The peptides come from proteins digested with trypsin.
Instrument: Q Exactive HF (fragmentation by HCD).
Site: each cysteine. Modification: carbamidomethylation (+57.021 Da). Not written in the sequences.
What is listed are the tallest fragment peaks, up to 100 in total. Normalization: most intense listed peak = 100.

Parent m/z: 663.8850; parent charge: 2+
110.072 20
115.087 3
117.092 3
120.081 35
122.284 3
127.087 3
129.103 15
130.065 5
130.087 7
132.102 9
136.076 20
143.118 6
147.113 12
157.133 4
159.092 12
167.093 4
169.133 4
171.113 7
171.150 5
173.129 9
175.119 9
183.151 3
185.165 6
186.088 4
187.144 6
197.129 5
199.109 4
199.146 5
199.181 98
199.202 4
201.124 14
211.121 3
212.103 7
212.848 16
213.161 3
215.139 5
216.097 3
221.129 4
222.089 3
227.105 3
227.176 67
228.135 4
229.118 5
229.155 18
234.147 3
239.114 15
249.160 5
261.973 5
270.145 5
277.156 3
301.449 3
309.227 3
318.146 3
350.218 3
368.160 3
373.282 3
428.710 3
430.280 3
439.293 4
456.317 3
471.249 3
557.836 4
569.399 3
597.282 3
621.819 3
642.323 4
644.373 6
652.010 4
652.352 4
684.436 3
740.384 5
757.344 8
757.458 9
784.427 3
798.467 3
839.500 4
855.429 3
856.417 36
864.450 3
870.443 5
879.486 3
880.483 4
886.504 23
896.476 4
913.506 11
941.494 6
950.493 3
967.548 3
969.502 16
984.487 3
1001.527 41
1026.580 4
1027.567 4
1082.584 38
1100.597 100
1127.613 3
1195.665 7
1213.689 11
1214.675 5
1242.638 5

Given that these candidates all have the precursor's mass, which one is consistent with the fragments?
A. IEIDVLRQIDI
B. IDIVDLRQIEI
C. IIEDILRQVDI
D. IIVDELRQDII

Choose D, IIVDELRQDII.

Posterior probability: 99%
Assigned peaks: 132.10 (y1+) | 185.17 (int. IV-CO) | 199.18 (a2+) | 201.12 (int. DI-CO) | 213.16 (int. IV) | 227.18 (b2+) | 229.12 (int. DI) | 471.25 (y4-NH3+) | 644.37 (y5+) | 757.46 (y6+) | 839.50 (b7+) | 886.50 (y7+) | 1001.53 (y8+) | 1082.58 (b9+) | 1100.60 (y9+) | 1195.67 (b10+) | 1213.69 (y10+)